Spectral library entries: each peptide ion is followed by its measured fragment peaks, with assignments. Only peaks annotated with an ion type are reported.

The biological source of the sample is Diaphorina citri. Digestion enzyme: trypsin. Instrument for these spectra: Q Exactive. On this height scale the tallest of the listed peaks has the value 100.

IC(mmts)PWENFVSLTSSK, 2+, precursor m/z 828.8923
120.081 5 imm(F)
147.113 10 y1
159.092 23 imm(W)
234.145 13 y2
235.093 39 a2
256.144 58 internal PW-CO
263.088 17 b2
284.139 72 internal PW
321.176 21 y3
413.181 35 internal PWE
422.224 26 y4
622.339 52 y6
697.853 76 y12++
698.352 100 y12++ iso1
721.408 34 y7
868.479 16 y8
982.513 45 y9
1093.551 18 y10-H2O
1111.550 61 y10
1297.642 27 y11
Est. probability: 0.99

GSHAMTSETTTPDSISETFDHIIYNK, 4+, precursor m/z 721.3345
213.087 71 internal PD
244.130 20 y2-NH3
261.156 38 y2
264.108 21 b3-H2O
278.112 19 internal YN
282.115 27 b3
300.118 58 internal PDS
353.156 29 b4
401.168 21 b8++
424.219 90 y3
442.681 19 b9-H2O++
484.201 65 b5
493.205 38 b10-H2O++
537.303 48 y4
543.727 23 b11-H2O++
585.250 28 b6
593.625 57 y15+++
627.309 22 y16+++
654.269 29 b7-H2O
683.829 37 y11++
783.896 31 y13++
784.395 47 y13++ iso1
787.452 25 y6
801.314 50 b8
820.372 23 b23+++
884.352 37 b9-H2O
889.927 100 y15++
1366.664 52 y11
Est. probability: 0.99

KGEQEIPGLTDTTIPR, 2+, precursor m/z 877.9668
186.124 3 b2
255.147 2 y2-NH3
272.173 7 y2
297.155 4 b3-H2O
426.206 5 b4-NH3
443.229 3 b4
444.173 4 internal GEQE
554.250 3 b5-H2O
555.243 6 b5-NH3
572.269 9 b5
587.350 17 y5
657.360 12 a6
667.339 5 b6-H2O
668.331 7 b6-NH3
685.349 36 b6
803.427 6 y7
868.973 3 parent-H2O++
869.457 6 parent-NH3++
952.496 4 b9
973.536 4 y9
1070.584 100 y10
1168.592 4 b11
1183.670 9 y11
1312.720 5 y12
1465.724 3 b14-H2O
1626.855 5 y15
Est. probability: 0.99